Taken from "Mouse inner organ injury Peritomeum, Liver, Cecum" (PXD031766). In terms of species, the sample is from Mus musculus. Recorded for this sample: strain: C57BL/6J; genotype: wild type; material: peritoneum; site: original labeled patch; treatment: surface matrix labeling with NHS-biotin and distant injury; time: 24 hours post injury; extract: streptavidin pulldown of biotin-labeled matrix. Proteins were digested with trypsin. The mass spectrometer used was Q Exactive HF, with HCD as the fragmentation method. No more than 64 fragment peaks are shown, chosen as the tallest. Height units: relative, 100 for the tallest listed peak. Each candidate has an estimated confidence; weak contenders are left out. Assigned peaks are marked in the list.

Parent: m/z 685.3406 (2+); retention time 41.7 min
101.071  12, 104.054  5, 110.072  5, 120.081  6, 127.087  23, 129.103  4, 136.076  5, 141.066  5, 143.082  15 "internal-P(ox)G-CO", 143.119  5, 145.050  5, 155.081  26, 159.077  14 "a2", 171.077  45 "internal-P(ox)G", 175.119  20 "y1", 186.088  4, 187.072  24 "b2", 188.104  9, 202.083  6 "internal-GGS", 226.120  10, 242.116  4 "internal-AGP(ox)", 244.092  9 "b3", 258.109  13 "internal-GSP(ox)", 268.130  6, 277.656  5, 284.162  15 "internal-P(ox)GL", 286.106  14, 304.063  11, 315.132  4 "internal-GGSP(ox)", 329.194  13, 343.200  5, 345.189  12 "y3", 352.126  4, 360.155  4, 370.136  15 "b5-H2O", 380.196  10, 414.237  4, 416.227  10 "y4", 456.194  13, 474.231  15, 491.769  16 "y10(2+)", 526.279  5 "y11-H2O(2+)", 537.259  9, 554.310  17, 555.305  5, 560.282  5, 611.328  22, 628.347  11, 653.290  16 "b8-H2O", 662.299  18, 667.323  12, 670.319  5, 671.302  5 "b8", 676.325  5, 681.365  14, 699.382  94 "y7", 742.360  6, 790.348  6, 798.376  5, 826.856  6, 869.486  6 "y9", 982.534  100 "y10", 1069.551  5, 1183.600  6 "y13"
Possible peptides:
#1 GEGGSP(ox)GLP(ox)GIAGP(ox)R	75%
Neutral mass: 1368.667 Da